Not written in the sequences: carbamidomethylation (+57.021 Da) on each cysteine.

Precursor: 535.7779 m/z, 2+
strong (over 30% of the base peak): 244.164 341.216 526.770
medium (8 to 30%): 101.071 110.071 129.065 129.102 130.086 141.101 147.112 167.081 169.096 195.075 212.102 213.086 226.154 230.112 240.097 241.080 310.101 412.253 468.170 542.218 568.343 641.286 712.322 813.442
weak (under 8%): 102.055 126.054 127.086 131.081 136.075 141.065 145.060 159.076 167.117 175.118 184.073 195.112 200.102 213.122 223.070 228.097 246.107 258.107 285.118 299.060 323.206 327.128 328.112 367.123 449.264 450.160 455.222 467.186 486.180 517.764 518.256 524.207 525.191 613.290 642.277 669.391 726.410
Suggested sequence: QESGTGVAPPK
Confidence: near certain
Formula: C45H75N13O17 | Calculated monoisotopic mass: 1069.5404 Da | Mass error: +0.8 ppm | Cleavages seen: 8 of 10 | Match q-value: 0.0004 | Protein's organism: Brugia malayi | Neutral mass: 1069.541 Da | Residues the ladder does not order: Q1-E2, G6-V7
Assigned peaks: y1 147.112 | y2 244.164 | y3 341.216 | y4 412.253 | y6 568.343 | y7 669.391 | y8 726.410 | y9 813.442 | b2 258.107 | y1-H2O 129.102 | y1-NH3 130.086 | y2-H2O 226.154 | y3-H2O 323.206 | b2-H2O 240.097 | b2-NH3 241.080 | b3-H2O 327.128 | b3-NH3 328.112 | b5-NH3 486.180 | b6-H2O 542.218 | b7-H2O 641.286 | b8-H2O 712.322 | a1 101.071 | a2 230.112 | parent-H2O++ 526.770 | int. GT-CO 131.081 | int. GT-H2O 141.065 | int. AP-CO 141.101 | int. SG 145.060 | int. GT 159.076 | int. PP-CO 167.117 | int. AP 169.096 | int. PP 195.112 | int. SGT-H2O 228.097 | int. SGT 246.107 | imm E 102.055

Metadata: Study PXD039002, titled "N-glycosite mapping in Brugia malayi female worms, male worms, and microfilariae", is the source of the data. The specimen is from Brugia malayi. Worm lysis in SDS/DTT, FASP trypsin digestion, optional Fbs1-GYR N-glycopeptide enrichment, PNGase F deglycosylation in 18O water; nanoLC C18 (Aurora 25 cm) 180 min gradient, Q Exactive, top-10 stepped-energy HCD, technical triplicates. Conditions of this sample: material: microfilariae; time: microfilariae; treatment: PNGase F deglycosylation in 18O water; extract: total tryptic peptides (no enrichment). Protease for the digest: trypsin. Data were collected with HCD fragmentation on Q Exactive.